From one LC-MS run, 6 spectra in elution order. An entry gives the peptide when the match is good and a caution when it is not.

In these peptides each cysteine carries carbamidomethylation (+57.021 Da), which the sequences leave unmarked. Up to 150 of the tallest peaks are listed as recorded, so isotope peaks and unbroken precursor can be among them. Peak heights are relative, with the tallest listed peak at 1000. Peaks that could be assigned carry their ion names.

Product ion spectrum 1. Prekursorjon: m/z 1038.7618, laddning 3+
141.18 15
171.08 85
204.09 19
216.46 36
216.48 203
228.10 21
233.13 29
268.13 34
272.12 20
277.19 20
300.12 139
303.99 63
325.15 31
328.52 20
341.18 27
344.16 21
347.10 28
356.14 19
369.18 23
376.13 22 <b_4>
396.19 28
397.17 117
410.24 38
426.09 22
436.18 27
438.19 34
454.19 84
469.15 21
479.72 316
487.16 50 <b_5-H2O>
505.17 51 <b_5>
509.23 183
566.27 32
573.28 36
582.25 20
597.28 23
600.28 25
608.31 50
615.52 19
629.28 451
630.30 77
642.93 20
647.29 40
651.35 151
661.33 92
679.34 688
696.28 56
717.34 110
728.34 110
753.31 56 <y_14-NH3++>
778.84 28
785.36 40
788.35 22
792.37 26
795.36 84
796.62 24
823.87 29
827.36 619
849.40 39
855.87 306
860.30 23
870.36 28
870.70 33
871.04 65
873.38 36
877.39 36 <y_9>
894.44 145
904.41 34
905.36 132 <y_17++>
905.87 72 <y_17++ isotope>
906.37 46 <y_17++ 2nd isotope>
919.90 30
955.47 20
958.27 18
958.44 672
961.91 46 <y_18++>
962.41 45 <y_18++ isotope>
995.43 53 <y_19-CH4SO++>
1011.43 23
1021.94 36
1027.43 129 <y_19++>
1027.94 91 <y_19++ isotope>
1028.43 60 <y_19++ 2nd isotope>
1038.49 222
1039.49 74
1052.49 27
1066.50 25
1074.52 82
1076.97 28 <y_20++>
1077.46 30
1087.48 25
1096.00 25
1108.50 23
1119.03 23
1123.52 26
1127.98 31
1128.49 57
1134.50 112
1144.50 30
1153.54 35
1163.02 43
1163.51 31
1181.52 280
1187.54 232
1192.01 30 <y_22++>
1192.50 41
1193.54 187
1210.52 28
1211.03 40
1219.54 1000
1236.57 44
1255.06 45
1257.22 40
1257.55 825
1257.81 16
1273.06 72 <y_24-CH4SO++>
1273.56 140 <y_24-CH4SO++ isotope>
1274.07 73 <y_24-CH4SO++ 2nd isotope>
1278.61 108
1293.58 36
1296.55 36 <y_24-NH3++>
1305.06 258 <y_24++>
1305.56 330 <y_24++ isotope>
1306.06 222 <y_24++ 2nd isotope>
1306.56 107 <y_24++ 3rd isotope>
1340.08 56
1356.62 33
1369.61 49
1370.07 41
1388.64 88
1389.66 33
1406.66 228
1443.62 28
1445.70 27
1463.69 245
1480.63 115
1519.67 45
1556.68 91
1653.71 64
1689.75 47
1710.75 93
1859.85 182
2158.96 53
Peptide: GTGCEPEETVMIGDDCRDDVGGAQNAGM(+15.99)R with an M+1 precursor, 85%

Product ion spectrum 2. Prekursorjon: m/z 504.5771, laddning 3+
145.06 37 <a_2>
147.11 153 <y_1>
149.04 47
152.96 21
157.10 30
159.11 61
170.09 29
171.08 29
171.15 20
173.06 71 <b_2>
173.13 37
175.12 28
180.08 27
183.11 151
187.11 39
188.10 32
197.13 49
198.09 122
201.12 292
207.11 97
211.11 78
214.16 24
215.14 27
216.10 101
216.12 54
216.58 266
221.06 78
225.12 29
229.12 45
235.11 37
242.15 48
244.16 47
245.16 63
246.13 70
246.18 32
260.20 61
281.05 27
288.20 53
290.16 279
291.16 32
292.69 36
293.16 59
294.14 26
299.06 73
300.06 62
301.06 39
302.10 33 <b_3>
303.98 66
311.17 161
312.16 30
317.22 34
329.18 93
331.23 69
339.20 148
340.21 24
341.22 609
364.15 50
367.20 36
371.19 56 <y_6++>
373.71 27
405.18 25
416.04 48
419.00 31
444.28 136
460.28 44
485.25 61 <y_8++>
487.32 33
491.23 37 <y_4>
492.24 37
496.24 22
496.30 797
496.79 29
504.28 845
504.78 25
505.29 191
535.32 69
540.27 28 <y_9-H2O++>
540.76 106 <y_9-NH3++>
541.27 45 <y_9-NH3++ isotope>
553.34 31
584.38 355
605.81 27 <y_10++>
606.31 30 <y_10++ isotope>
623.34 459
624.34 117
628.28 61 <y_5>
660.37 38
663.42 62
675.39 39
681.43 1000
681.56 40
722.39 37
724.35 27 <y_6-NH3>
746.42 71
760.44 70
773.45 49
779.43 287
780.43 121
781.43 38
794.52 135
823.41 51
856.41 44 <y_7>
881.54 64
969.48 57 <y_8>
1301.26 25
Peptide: DGELQLDLHSCPK, 90%
Precursor error: +0.6 ppm

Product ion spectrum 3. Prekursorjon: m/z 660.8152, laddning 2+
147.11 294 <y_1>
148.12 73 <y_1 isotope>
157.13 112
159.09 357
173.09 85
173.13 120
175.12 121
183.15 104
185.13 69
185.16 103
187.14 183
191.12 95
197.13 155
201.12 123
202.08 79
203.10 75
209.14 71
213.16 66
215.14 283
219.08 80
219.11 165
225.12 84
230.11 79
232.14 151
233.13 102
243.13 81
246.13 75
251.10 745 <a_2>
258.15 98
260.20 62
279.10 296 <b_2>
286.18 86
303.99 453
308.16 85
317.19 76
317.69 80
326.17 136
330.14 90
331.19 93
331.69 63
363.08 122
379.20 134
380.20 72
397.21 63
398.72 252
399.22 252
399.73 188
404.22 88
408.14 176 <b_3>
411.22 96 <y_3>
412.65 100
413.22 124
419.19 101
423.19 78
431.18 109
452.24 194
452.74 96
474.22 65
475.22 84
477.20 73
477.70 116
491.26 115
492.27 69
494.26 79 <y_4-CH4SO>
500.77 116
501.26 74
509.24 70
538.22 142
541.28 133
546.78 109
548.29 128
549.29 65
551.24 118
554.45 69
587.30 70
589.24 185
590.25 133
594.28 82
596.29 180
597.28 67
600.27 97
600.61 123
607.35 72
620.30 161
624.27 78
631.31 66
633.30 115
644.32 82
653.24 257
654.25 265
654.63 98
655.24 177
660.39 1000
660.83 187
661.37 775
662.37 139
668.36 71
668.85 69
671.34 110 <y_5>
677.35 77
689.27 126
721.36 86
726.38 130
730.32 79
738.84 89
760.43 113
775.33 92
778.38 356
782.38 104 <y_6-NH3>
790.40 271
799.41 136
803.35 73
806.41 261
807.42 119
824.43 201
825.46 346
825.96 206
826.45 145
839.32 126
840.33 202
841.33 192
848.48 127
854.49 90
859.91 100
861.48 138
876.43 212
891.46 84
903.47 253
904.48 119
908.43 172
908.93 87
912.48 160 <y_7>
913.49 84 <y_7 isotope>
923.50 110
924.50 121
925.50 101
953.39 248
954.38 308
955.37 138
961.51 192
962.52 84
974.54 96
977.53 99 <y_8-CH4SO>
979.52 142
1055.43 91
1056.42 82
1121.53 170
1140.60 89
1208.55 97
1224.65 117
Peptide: DYELQLM(+15.99)TYK with an M+1 precursor, 70%

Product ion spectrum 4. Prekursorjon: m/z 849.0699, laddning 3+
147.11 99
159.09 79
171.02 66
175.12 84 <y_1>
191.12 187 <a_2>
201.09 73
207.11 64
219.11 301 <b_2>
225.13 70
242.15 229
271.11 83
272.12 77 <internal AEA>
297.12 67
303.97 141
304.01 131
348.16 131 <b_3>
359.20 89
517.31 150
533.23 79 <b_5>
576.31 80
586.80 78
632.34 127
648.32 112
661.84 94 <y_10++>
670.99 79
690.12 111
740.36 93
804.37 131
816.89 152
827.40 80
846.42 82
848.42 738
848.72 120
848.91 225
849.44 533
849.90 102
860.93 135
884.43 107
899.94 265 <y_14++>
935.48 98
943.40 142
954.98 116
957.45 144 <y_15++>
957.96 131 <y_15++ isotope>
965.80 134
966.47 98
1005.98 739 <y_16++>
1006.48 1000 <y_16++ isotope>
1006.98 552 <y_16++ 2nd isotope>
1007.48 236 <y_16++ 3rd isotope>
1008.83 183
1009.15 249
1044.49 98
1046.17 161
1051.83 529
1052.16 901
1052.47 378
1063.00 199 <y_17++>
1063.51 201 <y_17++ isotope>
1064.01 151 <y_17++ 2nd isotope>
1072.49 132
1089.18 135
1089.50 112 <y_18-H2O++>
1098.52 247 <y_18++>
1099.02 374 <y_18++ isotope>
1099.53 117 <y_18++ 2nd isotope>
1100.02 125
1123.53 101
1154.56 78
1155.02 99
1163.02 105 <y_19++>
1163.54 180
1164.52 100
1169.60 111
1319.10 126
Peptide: FAEANPDFAEEYLYPEQTRPR with an M+2 precursor, 90%

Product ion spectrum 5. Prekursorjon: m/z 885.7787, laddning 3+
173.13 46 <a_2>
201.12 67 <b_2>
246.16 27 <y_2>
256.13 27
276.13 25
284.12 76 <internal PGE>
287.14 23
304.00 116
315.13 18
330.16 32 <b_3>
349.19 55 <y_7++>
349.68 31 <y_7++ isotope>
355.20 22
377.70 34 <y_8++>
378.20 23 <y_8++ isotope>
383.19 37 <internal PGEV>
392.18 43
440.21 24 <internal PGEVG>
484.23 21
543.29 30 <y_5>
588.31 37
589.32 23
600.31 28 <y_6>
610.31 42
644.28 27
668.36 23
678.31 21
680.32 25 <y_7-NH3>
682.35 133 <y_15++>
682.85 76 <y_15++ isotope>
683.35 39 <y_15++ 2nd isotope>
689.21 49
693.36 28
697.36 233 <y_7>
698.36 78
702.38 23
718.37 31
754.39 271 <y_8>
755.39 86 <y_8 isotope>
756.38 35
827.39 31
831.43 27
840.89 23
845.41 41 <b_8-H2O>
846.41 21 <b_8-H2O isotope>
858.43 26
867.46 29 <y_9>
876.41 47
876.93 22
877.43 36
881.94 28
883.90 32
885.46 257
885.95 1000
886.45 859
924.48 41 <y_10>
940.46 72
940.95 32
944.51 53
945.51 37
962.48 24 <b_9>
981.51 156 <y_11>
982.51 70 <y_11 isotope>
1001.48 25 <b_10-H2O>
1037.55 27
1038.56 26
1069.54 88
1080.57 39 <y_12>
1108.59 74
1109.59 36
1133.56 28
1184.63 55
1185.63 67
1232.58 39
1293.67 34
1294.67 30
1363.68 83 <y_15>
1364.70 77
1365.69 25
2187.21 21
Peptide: SIELDGTFVGAEAPGEVGGLGPGPAEAR with an M+2 precursor, 90%

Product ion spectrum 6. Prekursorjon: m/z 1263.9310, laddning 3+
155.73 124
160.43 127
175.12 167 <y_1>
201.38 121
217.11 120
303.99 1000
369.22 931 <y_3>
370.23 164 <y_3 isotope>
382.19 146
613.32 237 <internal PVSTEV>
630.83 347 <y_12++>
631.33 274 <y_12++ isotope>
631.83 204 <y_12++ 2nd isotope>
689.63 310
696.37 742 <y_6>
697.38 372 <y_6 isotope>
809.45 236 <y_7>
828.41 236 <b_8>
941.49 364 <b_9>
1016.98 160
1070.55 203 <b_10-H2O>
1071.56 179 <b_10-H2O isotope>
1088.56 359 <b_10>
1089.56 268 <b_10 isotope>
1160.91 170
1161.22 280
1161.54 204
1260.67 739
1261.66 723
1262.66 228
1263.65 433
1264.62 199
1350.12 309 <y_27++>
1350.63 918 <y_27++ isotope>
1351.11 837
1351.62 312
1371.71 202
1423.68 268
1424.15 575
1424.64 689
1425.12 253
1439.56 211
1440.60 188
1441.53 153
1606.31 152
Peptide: QSPVSTEVIFPGPDAACPEAGGTEEPGPAELPTEPPR with an M+3 precursor, 60%

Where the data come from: Sample source (organism): Bos taurus. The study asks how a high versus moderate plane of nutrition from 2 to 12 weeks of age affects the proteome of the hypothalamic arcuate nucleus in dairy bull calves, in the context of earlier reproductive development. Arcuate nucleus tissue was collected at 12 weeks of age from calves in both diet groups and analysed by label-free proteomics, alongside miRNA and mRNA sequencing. Digestion of the proteins employed trypsin. The measurements used Q Exactive HF as the mass spectrometer and HCD for fragmentation.